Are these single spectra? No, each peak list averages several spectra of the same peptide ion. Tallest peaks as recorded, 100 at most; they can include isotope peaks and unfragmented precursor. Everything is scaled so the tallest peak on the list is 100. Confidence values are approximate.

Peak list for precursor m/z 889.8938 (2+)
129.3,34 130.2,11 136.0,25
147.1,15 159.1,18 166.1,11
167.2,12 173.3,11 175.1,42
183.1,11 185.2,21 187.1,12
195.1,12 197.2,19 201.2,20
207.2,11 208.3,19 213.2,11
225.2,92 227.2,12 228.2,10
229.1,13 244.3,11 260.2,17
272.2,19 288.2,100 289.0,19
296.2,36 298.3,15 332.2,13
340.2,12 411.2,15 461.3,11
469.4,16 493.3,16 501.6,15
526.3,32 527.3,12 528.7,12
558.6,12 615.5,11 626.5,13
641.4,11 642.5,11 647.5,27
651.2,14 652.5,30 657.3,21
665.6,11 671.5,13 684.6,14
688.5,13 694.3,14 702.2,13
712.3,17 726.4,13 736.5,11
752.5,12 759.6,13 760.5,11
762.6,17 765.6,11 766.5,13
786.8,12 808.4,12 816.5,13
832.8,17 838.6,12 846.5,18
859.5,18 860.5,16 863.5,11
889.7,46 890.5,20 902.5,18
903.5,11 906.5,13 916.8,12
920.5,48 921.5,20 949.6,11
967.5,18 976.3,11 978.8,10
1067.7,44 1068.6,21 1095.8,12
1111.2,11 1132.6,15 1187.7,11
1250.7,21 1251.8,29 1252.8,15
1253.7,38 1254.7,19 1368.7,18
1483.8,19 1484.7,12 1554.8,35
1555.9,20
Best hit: SHADDWFGTDIMDIR (confidence 0.99)
Chemical formula: C77H111N21O26S
Matched intensity: 44%
Order taken from the database: S1-H2, T9-D10, I11-D13
Labelled peaks:
mz,ion
159.1,immonium W
175.1,y1+
197.2,a2+
207.2,b2-H2O+
225.2,b2+
288.2,y2+
296.2,b3+
411.2,b4+
526.3,b5+
527.3,b5+ isotope
647.5,y5+
694.3,b6-H2O+
712.3,b6+
846.5,y14++ or y7-NH3+
859.5,b7+
863.5,y7+
902.5,y8-H2O+
903.5,y8-H2O+ isotope
920.5,y8+
921.5,y8+ isotope
1067.7,y9+
1068.6,y9+ isotope
1132.6,b10+
1253.7,y10+
1254.7,y10+ isotope
1368.7,y11+
1483.8,y12+
1484.7,y12+ isotope
1554.8,y13+
1555.9,y13+ isotope

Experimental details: The biological source of the sample is Zea mays. Fragmentation was carried out by HCD. Fragment masses are of low resolution, good to about 0.5 m/z.